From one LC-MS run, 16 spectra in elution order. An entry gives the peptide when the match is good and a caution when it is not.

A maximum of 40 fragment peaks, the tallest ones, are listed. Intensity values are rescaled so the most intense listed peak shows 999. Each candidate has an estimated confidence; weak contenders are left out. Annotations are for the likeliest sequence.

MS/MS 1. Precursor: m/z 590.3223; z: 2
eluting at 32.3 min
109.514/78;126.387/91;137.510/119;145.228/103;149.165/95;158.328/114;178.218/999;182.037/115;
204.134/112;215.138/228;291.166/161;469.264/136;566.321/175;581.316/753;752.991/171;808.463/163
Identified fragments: [(204.134, "y2"), (215.138, "a2"), (291.166, "y3"), (469.264, "y7++"), (566.321, "y5"), (581.316, "p-H2O++"), (808.463, "y6")]
Interpretation: ELEK[+114.0429]KFSGK - probable
PTMs: a diglycine remnant of ubiquitin on K4
Molecular formula: C52H86N14O17
Monoisotopic mass: 1178.6295 Da
Stretches of unproven order: E1-L2, K5-F6, G8-K9

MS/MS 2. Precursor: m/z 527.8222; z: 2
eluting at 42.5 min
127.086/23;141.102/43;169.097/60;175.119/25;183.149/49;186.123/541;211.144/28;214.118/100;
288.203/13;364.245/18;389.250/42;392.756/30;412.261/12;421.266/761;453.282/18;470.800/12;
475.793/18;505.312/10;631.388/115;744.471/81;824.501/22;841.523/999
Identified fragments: [(175.119, "y1"), (183.149, "int(PL-CO)"), (186.123, "a2"), (211.144, "int(PL)"), (214.118, "b2"), (288.203, "y2"), (389.250, "y3"), (412.261, "y6-H2O++"), (421.266, "y6++"), (453.282, "int(PLK[+114.0429])"), (470.800, "y7++"), (631.388, "y4"), (744.471, "y5"), (824.501, "y6-NH3"), (841.523, "y6")]
Interpretation: NVPLK[+114.0429]TIR - confident
PTMs: a diglycine remnant of ubiquitin on K5
Molecular formula: C46H83N15O13
Monoisotopic mass: 1053.6295 Da
Stretches of unproven order: none

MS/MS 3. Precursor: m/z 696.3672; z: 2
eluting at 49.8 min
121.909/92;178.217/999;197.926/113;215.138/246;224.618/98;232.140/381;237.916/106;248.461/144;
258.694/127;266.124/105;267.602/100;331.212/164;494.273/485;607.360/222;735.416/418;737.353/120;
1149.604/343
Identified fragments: [(494.273, "y4"), (607.360, "y5"), (735.416, "y7")]
Interpretation: IGDK[+114.0429]EGALTAFR - probable
PTMs: a diglycine remnant of ubiquitin on K4
Molecular formula: C60H98N18O20
Monoisotopic mass: 1390.7205 Da
Stretches of unproven order: I1-E5, G6-A7, T9-R12

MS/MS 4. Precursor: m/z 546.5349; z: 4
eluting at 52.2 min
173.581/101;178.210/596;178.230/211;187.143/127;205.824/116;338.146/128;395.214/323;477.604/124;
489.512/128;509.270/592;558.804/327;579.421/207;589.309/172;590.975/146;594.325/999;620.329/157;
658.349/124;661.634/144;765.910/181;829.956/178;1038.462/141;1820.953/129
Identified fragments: [(395.214, "y6++"), (509.270, "y8++"), (558.804, "y9++"), (594.325, "y10++"), (765.910, "y12++")]
Interpretation: NPNAQQTK[+114.0429]AVLDLESERR - probable
PTMs: a diglycine remnant of ubiquitin on K8
Molecular formula: C89H151N31O33
Monoisotopic mass: 2182.1091 Da
Stretches of unproven order: N1-Q6, T7-K8, L11-D12, L13-R18

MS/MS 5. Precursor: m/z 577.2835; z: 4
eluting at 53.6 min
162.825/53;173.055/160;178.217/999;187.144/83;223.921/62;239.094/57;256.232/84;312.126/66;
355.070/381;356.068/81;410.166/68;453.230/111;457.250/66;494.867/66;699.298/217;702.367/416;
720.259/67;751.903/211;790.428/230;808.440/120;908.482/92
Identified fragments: [(173.055, "b2"), (457.250, "y4"), (702.367, "y11++"), (751.903, "y12++"), (790.428, "y7"), (808.440, "y13++"), (908.482, "y15++")]
Interpretation: DGASC[+57.0215]AELVSFK[+114.0429]HPHVANPR - probable
PTMs: carbamidomethylation on C5 and a diglycine remnant of ubiquitin on K12
Molecular formula: C98H152N32O31S
Monoisotopic mass: 2305.1022 Da
Stretches of unproven order: D1-G2, A3-C5, A6-E7, S10-H13, P14-V16, A17-R20

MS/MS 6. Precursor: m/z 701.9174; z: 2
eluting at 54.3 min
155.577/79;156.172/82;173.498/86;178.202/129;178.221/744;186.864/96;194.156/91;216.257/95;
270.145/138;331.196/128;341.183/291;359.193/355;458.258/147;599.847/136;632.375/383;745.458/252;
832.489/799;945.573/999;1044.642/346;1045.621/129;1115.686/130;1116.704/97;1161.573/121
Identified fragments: [(270.145, "b3-H2O"), (331.196, "a4"), (341.183, "b4-H2O"), (359.193, "b4"), (458.258, "b5"), (632.375, "y5"), (745.458, "y6"), (832.489, "y7"), (945.573, "y8"), (1044.642, "y9"), (1115.686, "y10")]
Interpretation: VSTAVLSITAK[+114.0429]AK - likely / VSTAVLSITAKAK[+114.0429] - unlikely
Positional isomers that this scan does not fully resolve.

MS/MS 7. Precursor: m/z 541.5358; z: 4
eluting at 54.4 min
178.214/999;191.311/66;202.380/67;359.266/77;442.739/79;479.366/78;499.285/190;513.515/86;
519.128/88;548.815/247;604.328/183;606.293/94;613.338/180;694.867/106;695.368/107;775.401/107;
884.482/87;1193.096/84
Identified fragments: [(442.739, "y6++"), (499.285, "y7++"), (548.815, "y8++"), (604.328, "y9-H2O++"), (613.338, "y9++"), (694.867, "y10++"), (695.368, "y10++ isotope"), (775.401, "b7"), (884.482, "y6")]
Interpretation: FKEVAEAYEVLSDK[+114.0429]HKR - possible / FKEVAEAYEVLSDKHK[+114.0429]R - possible
Positional isomers that this scan does not fully resolve.

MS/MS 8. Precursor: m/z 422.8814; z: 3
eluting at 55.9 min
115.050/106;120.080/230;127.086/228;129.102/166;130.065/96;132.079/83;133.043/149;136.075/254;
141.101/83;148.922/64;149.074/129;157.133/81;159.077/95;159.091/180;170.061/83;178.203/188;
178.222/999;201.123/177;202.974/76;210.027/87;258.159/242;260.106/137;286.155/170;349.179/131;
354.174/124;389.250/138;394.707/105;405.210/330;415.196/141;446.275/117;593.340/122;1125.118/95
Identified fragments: [(120.080, "imm F"), (129.102, "y1-H2O"), (133.043, "imm C(cam)"), (159.091, "imm W"), (258.159, "a2"), (286.155, "b2"), (389.250, "y2"), (415.196, "b3"), (446.275, "y3"), (593.340, "y4")]
Interpretation: VWEVC[+57.0215]FGK[+114.0429]K - probable
PTMs: carbamidomethylation on C5 and a diglycine remnant of ubiquitin on K8
Molecular formula: C58H87N15O15S
Monoisotopic mass: 1265.6227 Da
Stretches of unproven order: V1-W2, V4-C5, K8-K9

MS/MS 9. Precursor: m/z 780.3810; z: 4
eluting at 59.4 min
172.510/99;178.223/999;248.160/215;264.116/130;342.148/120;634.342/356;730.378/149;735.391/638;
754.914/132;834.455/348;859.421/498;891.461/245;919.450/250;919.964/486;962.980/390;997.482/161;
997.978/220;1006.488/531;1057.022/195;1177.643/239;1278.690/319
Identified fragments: [(248.160, "y2"), (634.342, "y6"), (730.378, "b7"), (735.391, "y7"), (834.455, "y8"), (859.421, "b8"), (919.450, "y17++"), (962.980, "y18++"), (997.482, "y19-H2O++"), (997.978, "y19-NH3++"), (1006.488, "b9"), (1057.022, "y20++"), (1177.643, "y10"), (1278.690, "y11")]
Interpretation: TKSENGLEFTSSGSANTETTK[+114.0429]VTGSLETK - probable
PTMs: a diglycine remnant of ubiquitin on K21
Molecular formula: C128H212N36O54
Monoisotopic mass: 3117.4950 Da
Stretches of unproven order: T1-L7, T10-S11, G13-E18, T20-K21, G24-E27, T28-K29

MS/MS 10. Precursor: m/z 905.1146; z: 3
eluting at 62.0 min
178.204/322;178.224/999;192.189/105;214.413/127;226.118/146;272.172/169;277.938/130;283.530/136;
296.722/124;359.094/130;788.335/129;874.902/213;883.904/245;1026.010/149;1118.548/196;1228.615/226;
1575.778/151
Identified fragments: [(226.118, "b2"), (272.172, "y2"), (1118.548, "b10")]
Interpretation: QPPQEPGVREEAEAGDAAPGVNK[+114.0429]PR - possible

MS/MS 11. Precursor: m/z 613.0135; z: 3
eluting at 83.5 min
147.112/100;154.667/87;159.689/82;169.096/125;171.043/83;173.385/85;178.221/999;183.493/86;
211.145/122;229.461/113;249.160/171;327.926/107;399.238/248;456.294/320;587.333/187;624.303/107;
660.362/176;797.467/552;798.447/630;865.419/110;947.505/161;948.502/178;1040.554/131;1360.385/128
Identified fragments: [(169.096, "int(PA)"), (211.145, "int(PL)"), (399.238, "y7++"), (456.294, "y4"), (587.333, "y5"), (797.467, "y7"), (798.447, "b6"), (1040.554, "b8")]
Interpretation: LK[+114.0429]EAELLEPLMPAIR - probable
PTMs: a diglycine remnant of ubiquitin on K2
Molecular formula: C82H141N21O24S
Monoisotopic mass: 1836.0179 Da
Stretches of unproven order: L1-L6, L7-E8, P9-L10, P12-R15

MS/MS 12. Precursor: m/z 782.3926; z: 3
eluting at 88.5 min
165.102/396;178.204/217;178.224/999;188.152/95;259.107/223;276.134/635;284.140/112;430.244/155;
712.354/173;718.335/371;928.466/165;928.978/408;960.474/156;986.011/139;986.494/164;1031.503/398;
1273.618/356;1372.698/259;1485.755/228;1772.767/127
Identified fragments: [(259.107, "b2-NH3"), (276.134, "b2"), (284.140, "int(PW)"), (430.244, "y3"), (718.335, "y6"), (928.466, "y16++"), (960.474, "y7"), (1031.503, "y8"), (1273.618, "y10"), (1372.698, "y11")]
Interpretation: FQVDPSGEIVELAK[+114.0429]GAC[+57.0215]PWK - probable
PTMs: a diglycine remnant of ubiquitin on K14 and carbamidomethylation on C17
Molecular formula: C105H161N27O32S
Monoisotopic mass: 2344.1522 Da
Stretches of unproven order: F1-Q2, V3-D4, P5-I9, E11-L12, G15-C17, P18-K20

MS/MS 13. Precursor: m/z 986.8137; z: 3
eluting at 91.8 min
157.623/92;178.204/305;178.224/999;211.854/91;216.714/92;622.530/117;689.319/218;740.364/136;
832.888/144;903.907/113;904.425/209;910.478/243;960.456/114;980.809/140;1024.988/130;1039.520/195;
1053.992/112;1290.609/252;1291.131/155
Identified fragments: [(689.319, "b10++"), (740.364, "y6"), (832.888, "b12++"), (903.907, "b14++"), (904.425, "y16-H2O++"), (910.478, "y8"), (960.456, "b15++"), (980.809, "p-H2O+++"), (1024.988, "b16++"), (1039.520, "y9")]
Interpretation: HK[+114.0429]DAWRQPEDTWAALEGLSFSPFR - probable
PTMs: a diglycine remnant of ubiquitin on K2
Molecular formula: C134H192N38O39
Monoisotopic mass: 2957.4209 Da
Stretches of unproven order: H1-D10, T11-W12, G17-L18, S19-R24

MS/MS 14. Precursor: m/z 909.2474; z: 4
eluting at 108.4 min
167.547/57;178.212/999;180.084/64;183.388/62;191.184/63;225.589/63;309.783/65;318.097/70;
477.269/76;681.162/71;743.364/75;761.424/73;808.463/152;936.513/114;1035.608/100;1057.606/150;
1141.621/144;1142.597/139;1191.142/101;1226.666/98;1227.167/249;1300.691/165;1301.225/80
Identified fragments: [(477.269, "y5"), (761.424, "b21+++"), (808.463, "y8"), (936.513, "y9"), (1057.606, "b10"), (1141.621, "b21++"), (1191.142, "b22++"), (1226.666, "b23++"), (1227.167, "b23++ isotope")]
Interpretation: AGLTLKPQTFPLTVTDRPVMDVAFVQFLASVSGK - possible

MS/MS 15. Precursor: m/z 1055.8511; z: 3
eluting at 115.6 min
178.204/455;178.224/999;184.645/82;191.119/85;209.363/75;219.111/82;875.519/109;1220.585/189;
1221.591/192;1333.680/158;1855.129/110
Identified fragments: [(191.119, "a2"), (219.111, "b2"), (1220.585, "y10"), (1221.591, "y10 isotope"), (1333.680, "y11")]
Interpretation: AFITEDK[+114.0429]TELYM[+15.9949]LFINC[+57.0215]LEDSILEK - possible

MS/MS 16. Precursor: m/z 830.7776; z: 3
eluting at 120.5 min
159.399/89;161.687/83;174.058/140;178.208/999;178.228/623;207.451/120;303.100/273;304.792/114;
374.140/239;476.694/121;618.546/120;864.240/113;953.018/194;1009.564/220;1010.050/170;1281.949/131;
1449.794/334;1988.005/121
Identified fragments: [(174.058, "b1"), (303.100, "b2"), (374.140, "b3"), (953.018, "y15++"), (1009.564, "y16++"), (1449.794, "y11")]
Interpretation: [+42.0106]-MEAVLNELVSVEDLLKFEK[+114.0429]K - possible / [+42.0106]-MEAVLNELVSVEDLLK[+114.0429]FEKK - unlikely
Positional isomers that this scan does not fully resolve.

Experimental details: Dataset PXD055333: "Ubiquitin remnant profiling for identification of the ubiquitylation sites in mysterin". This sample is of Homo sapiens origin. The sample: strain: HEK293T; material: cells; genotype: mysterin RING finger and RZ finger mutant (H4014N/H4509A) overexpression; extract: K-ε-GG ubiquitin remnant peptide enrichment. The sample was digested using trypsin. MS2 spectra: HCD, acquired on Orbitrap Fusion Lumos.